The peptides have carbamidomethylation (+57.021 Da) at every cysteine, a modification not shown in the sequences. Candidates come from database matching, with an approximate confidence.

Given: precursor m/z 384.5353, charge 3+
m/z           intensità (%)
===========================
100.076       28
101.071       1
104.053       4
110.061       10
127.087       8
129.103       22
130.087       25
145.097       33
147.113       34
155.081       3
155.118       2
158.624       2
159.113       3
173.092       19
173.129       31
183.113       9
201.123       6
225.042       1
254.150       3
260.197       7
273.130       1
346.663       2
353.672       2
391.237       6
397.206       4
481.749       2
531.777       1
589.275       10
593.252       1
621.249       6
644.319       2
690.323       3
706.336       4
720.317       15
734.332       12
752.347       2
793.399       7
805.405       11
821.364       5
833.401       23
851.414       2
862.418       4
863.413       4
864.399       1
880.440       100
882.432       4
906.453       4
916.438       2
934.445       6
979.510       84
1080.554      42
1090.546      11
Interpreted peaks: imm. M (104.053); y1-H2O (129.103); y1-NH3 (130.087); a2 (145.097); y1 (147.113); b2-H2O (155.081); b2 (173.092); internal-TV-CO (173.129); internal-TV-H2O (183.113); internal-TV (201.123); b3-H2O (254.150); y2 (260.197); y3 (391.237); y6++ (397.206); y8-NH3++ (481.749); y9-H2O++ (531.777); y6 (793.399); y7-NH3 (863.413); y7 (880.440); y8 (979.510); y9 (1080.554)
Interpretation: ATVSMRDMLK (99%)
Monoisotopic mass: 1150.5839 Da | Explained intensity: 70% | Bonds covered: 7 of 9 | Order not fixed by the main ion series: M5-D7

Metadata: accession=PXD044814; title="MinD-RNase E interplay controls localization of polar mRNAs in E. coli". Taxonomy: Escherichia coli. The study asks which proteins localize E. coli mRNAs to the cell poles. Polar transcripts tagged with MS2 binding sites, or an untagged binding-site control, were expressed in a minicell-producing strain. Proteins bound to MS2-GFP were pulled down from purified minicells with anti-GFP and identified by LC-MS/MS. Sample conditions: strain: chi1488 (minicell-producing); material: minicells (cell poles); extract: anti-GFP pull-down of MS2-GFP-bound RNA, on-bead tryptic digest. The protein sample was treated with trypsin for digestion. The instrument used was Q Exactive Plus. Fragment m/z values are singly charged equivalents where a charge could be assigned, and as recorded otherwise.